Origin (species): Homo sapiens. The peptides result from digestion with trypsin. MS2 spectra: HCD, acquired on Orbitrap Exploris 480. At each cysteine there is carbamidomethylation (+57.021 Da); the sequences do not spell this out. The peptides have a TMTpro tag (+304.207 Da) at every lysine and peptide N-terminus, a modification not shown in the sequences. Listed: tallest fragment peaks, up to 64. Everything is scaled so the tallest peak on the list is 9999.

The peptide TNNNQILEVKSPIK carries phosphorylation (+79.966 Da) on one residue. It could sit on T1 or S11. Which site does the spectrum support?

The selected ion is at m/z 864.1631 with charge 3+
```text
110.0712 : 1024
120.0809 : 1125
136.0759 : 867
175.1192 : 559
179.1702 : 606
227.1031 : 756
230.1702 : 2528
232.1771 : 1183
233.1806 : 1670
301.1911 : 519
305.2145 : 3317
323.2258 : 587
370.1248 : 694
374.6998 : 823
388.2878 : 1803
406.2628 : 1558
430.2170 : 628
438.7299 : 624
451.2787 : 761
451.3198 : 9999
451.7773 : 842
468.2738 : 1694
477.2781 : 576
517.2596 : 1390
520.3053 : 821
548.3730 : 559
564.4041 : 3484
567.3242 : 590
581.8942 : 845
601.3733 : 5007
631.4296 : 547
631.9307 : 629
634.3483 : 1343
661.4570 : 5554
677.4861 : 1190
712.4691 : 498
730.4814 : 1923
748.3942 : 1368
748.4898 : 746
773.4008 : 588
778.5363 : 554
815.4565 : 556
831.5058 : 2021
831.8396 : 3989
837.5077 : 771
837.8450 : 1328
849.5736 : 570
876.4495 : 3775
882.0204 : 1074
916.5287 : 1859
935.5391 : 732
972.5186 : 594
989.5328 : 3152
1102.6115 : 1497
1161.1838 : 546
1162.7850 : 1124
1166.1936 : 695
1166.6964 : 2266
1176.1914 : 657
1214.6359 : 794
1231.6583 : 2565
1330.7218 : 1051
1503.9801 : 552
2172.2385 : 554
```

A fit to b5 at 876.4495, b6 at 989.5328 and b8 at 1231.6583 is obtained with S11 and not with T1. It is on S11, making the peptide TNNNQILEVKS[+79.9663]PIK.

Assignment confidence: 99%
Peak identities: 451.3198 = y1 +K; 564.4041 = y2 +I; 661.4570 = y3 +P; 406.2628 = b1 +T; 520.3053 = b2 +N; 634.3483 = b3 +N; 748.3942 = b4 +N; 876.4495 = b5 +Q; 989.5328 = b6 +I; 1102.6115 = b7 +L; 1231.6583 = b8 +E; 1330.7218 = b9 +V; 882.0204 = b10++ +K; 730.4814 = y4-H3PO4; 1162.7850 = y5-H3PO4; 581.8942 = y5-H3PO4++; 631.4296 = y6-H3PO4++; 1503.9801 = y8-H3PO4; 1214.6359 = b8-NH3; 916.5287 = b11-H3PO4++; 831.5058 = p-H3PO4+++; 305.2145 = whole tag; 631.9307 = y6-H3PO4++ M+1; 831.8396 = p-H3PO4+++ M+1